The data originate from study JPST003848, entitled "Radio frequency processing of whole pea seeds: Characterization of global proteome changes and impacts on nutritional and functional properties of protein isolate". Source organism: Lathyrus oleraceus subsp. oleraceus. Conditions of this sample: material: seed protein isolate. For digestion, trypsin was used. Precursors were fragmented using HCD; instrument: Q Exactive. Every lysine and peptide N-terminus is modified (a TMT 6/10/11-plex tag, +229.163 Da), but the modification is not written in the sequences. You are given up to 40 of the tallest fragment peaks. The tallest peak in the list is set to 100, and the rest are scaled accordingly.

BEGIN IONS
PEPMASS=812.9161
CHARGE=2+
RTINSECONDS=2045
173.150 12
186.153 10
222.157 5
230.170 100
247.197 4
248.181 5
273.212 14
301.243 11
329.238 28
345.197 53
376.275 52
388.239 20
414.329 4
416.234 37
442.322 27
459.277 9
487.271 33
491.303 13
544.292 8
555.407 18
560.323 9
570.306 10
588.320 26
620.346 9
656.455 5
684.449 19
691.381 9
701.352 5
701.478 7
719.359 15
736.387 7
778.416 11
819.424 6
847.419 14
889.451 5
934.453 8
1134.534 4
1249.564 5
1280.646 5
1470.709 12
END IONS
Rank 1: DAATMQSAEDK
Posterior probability: 99%
PTMs: only the fixed ones; Calculated mass: 1623.8180 Da; Precursor error: -0.2 ppm; Matched intensity: 70%; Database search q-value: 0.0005; Protein's organism: Pisum sativum; Order taken from the database: none
Ions assigned: intact tag 230.170, b1 345.197, y1 376.275, a2 388.239, b2 416.234, a3 459.277, b3 487.271, y2 491.303, a4 560.323, b4-H2O 570.306, b4 588.320, y3 620.346, y4 691.381, b5-H2O 701.352, b5 719.359, y5 778.416, a6 819.424, b6 847.419, y6-NH3 889.451, b7 934.453, b9 1134.534, b10 1249.564, y10 1280.646